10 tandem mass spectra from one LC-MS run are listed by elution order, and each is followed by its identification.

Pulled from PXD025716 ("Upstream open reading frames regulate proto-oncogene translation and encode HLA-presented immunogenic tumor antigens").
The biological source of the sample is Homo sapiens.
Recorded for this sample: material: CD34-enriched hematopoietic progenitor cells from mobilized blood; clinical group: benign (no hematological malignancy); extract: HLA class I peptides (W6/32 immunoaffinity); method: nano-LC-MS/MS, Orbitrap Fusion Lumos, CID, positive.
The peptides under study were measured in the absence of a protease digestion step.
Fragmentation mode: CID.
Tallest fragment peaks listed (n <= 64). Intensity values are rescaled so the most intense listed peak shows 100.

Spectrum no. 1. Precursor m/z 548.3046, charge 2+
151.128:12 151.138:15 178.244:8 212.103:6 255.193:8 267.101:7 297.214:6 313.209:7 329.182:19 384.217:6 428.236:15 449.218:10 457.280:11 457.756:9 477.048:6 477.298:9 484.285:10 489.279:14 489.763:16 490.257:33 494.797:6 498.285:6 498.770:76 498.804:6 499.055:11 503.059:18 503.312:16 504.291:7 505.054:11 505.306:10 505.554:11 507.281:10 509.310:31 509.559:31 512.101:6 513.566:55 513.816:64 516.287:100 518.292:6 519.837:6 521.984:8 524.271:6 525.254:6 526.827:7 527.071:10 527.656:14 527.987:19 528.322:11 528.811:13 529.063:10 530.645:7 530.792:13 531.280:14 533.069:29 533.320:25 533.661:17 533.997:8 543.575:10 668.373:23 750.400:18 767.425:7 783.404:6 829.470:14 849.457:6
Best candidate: RRDNPKPNV, 0.90
Explained peaks: b(2) at 313.21 | y(3) at 329.18 | b(6) 2+ at 384.22 | b(3) at 428.24 | y(4) at 457.28 | b(8) 2+ at 489.76 | b(4)-H2O at 524.27 | b(4)-NH3 at 525.25 | y(6) at 668.37 | b(6)-NH3 at 750.40 | b(6) at 767.43 | y(7) at 783.40

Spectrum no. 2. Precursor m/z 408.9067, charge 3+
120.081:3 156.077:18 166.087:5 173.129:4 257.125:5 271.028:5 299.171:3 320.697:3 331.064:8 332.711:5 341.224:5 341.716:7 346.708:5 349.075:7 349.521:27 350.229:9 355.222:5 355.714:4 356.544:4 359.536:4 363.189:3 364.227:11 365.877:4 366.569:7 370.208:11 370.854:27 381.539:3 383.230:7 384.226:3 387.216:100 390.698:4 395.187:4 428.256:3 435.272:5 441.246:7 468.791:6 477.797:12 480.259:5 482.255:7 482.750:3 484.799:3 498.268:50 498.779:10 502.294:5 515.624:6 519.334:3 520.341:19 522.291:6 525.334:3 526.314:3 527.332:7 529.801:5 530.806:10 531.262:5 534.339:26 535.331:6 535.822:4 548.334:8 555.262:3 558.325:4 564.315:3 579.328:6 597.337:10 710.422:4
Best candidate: KRLESLGALTH, 0.99
Explained peaks: y(1) at 156.08 | y(2) at 257.13 | b(5)-NH3 2+ at 299.17 | b(6)-H2O 2+ at 355.22 | b(6)-NH3 2+ at 355.71 | b(6) 2+ at 364.23 | y(3) at 370.21 | b(7)-NH3 2+ at 384.23 | b(8) 2+ at 428.26 | y(4) at 441.25 | y(5)-H2O at 480.26 | b(9) 2+ at 484.80 | y(5) at 498.27 | b(10)-H2O 2+ at 526.31 | b(4) at 527.33 | b(5)-NH3 at 597.34 | b(6)-NH3 at 710.42

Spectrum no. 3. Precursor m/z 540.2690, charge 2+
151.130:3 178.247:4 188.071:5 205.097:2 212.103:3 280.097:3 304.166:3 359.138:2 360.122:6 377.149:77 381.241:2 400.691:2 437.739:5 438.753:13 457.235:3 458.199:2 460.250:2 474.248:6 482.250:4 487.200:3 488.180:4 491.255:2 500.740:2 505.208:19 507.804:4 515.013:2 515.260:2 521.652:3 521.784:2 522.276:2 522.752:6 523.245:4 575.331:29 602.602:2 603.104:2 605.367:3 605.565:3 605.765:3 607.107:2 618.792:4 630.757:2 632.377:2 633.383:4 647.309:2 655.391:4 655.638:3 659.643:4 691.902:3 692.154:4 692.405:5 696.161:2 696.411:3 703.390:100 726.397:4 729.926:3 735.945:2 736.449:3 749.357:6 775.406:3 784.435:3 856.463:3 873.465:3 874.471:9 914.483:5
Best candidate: GRTFIQPNM(+15.99), 0.99
Explained peaks: int(PN) at 212.10 | y(2) at 280.10 | y(3)-H2O at 359.14 | y(3)-NH3 at 360.12 | y(3) at 377.15 | y(4)-H2O at 487.20 | y(4)-NH3 at 488.18 | y(4) at 505.21 | b(5) at 575.33 | b(6) at 703.39 | b(8) at 914.48

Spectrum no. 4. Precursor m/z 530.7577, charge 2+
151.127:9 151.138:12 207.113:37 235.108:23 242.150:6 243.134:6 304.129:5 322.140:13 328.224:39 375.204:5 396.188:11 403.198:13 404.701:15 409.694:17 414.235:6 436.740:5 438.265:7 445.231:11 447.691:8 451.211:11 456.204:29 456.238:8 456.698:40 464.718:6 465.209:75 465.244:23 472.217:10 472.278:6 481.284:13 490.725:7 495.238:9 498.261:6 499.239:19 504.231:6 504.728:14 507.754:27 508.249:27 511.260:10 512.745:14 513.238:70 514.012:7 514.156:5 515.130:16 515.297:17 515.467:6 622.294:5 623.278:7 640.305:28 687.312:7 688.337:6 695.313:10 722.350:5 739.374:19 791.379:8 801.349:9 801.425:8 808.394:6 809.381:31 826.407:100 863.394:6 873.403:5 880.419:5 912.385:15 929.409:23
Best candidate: AYSVEHNQL, 0.99
Explained peaks: a(2) at 207.11 | b(2) at 235.11 | y(2)-H2O at 242.15 | y(2)-NH3 at 243.13 | b(3)-H2O at 304.13 | b(3) at 322.14 | b(4)-H2O at 403.20 | y(7)-H2O 2+ at 404.70 | b(8)-H2O 2+ at 456.20 | b(8)-NH3 2+ at 456.70 | b(8) 2+ at 465.21 | y(8) 2+ at 495.24 | y(4) at 511.26 | y(5)-H2O at 622.29 | y(5)-NH3 at 623.28 | y(5) at 640.31 | b(6) at 687.31 | y(6)-NH3 at 722.35 | y(6) at 739.37 | b(7) at 801.35 | y(7)-H2O at 808.39 | y(7)-NH3 at 809.38 | y(7) at 826.41 | b(8)-NH3 at 912.39 | b(8) at 929.41

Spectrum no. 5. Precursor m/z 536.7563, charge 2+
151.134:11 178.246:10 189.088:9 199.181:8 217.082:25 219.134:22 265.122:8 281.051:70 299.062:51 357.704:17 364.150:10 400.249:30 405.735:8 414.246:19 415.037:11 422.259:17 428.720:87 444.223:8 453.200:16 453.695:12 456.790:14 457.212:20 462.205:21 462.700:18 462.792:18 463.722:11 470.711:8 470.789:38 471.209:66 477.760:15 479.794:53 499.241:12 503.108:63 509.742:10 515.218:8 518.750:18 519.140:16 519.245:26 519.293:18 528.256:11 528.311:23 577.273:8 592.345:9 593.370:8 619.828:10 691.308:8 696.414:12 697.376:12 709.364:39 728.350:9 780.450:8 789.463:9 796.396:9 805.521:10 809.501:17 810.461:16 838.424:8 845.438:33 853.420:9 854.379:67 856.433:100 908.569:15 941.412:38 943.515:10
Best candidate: SEFGRNYSL, 0.99
Explained peaks: a(2) at 189.09 | b(2) at 217.08 | y(2) at 219.13 | b(3) at 364.15 | y(7) 2+ at 428.72 | b(8)-H2O 2+ at 462.21 | b(8)-NH3 2+ at 462.70 | b(8) 2+ at 471.21 | b(5) at 577.27 | y(6) at 709.36 | y(7)-H2O at 838.42 | b(7) at 854.38 | y(7) at 856.43 | b(8) at 941.41

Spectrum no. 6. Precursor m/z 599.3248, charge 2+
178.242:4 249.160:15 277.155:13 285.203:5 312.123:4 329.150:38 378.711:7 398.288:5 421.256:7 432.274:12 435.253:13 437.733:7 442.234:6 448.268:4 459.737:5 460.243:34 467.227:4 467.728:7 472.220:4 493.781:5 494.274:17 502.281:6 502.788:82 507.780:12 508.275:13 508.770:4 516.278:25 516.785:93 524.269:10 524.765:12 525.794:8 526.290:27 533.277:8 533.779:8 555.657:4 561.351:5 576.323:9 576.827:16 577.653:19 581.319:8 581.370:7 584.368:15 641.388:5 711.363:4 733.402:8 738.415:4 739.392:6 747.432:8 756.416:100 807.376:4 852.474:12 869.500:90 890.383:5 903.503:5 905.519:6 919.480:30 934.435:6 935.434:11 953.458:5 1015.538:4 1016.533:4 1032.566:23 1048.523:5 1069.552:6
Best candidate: KRLWGDIYF, 0.99
Explained peaks: int(IY-CO) at 249.16 | int(IY) at 277.16 | b(2) at 285.20 | y(2) at 329.15 | b(6) 2+ at 378.71 | b(3) at 398.29 | b(7) 2+ at 435.25 | y(3) at 442.23 | int(LWGD) at 472.22 | b(8)-H2O 2+ at 507.78 | b(8)-NH3 2+ at 508.28 | b(8) 2+ at 516.79 | b(4) at 584.37 | b(5) at 641.39 | b(6)-NH3 at 739.39 | b(6) at 756.42 | b(7)-NH3 at 852.47 | b(7) at 869.50 | b(8)-NH3 at 1015.54 | b(8)-NH3 13C at 1016.53 | b(8) at 1032.57 | y(8) at 1069.55

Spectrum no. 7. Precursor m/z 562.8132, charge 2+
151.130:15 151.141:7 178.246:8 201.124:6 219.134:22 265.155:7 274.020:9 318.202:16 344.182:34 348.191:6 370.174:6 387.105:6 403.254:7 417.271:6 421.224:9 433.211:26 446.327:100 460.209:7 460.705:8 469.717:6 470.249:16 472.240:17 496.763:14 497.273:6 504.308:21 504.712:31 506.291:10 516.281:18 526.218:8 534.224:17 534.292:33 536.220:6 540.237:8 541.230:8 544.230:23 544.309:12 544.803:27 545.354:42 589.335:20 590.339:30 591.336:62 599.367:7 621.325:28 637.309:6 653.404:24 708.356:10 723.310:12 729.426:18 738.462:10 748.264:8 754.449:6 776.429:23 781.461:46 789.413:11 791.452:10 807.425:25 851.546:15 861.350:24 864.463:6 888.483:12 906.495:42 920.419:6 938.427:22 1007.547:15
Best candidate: GLYSLSSVVTV, 0.99
Explained peaks: y(2)-H2O at 201.12 | y(2) at 219.13 | y(3) at 318.20 | y(4) at 417.27 | y(5) at 504.31 | b(5)-H2O at 516.28 | b(5) at 534.29 | y(6) at 591.34 | b(6) at 621.33 | b(7) at 708.36 | b(8)-H2O at 789.41 | y(8) at 791.45 | b(8) at 807.43 | b(9)-H2O at 888.48 | b(9) at 906.50 | b(10) at 1007.55

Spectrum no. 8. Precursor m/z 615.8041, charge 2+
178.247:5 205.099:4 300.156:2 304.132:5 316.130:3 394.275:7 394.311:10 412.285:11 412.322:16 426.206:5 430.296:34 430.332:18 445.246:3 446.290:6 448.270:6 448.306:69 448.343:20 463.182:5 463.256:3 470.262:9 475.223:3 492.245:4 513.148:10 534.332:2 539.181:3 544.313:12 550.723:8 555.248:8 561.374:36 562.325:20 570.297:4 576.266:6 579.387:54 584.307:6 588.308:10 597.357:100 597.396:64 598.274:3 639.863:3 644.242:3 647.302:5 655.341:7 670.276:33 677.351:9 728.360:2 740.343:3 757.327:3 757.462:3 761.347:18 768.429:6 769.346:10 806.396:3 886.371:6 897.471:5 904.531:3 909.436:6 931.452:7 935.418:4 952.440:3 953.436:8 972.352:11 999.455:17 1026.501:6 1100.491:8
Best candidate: AEVGLNALEEW, 0.90
Explained peaks: y(1) at 205.10 | b(3) at 300.16 | y(2)-H2O at 316.13 | y(3) at 463.18 | b(5) at 470.26 | y(4) at 576.27 | b(6) at 584.31 | y(5) at 647.30 | b(7) at 655.34 | y(6) at 761.35 | b(8) at 768.43 | b(9) at 897.47 | y(8) at 931.45 | b(10) at 1026.50
Probable co-eluting peptide: VYTVVDEM(+15.99)FL [z=2] - y(3) at 426.21 | b(4) at 463.26 | y(4) at 555.25 | b(5) at 562.33 | y(5) at 670.28 | b(6) at 677.35 | y(6) at 769.35 | b(7) at 806.40 | b(8) at 953.44 | b(9) at 1100.49

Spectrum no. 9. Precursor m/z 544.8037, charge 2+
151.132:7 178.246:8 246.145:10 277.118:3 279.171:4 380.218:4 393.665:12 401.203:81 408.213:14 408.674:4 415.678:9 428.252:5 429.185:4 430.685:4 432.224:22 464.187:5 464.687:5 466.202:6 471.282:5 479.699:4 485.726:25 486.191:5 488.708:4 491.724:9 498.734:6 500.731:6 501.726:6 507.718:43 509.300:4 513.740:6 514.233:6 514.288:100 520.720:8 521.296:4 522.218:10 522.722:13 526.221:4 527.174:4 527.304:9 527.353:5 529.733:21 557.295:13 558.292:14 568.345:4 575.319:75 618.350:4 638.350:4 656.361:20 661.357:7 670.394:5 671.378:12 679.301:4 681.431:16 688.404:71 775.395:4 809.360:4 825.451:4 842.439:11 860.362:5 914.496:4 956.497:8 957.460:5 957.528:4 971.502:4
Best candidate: SLLNFLPEGV, 0.99
Explained peaks: y(4) at 401.20 | b(4) at 428.25 | y(5) at 514.29 | b(5)-NH3 at 558.29 | b(5) at 575.32 | y(6) at 661.36 | b(6)-H2O at 670.39 | b(6)-NH3 at 671.38 | b(6) at 688.40 | y(7) at 775.40 | b(8) at 914.50
Probable co-eluting peptide: SILDQVWNI [z=2] - y(2) at 246.15 | y(3) at 432.22 | b(5) at 557.30 | b(6) at 656.36 | b(7) at 842.44

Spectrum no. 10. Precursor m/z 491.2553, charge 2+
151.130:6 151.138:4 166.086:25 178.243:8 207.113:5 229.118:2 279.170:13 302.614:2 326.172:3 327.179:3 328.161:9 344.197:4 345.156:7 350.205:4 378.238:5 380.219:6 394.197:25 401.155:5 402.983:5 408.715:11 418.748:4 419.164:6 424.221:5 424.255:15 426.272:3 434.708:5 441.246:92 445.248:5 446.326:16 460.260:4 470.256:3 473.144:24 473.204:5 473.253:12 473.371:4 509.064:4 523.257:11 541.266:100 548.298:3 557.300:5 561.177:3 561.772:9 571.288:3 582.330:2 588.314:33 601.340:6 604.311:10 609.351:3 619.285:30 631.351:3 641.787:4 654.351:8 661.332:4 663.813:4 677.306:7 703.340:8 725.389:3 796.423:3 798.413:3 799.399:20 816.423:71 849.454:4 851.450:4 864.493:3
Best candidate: NAAAIFDLF, 0.99
Explained peaks: y(1) at 166.09 | int(DL) at 229.12 | y(2) at 279.17 | b(4) at 328.16 | y(3) at 394.20 | b(5)-NH3 at 424.22 | b(5) at 441.25 | y(4)-H2O at 523.26 | y(4) at 541.27 | b(6)-NH3 at 571.29 | b(6) at 588.31 | y(5) at 654.35 | b(7) at 703.34 | y(6) at 725.39 | y(7) at 796.42 | b(8)-H2O at 798.41 | b(8)-NH3 at 799.40 | b(8) at 816.42 | y(8)-H2O at 849.45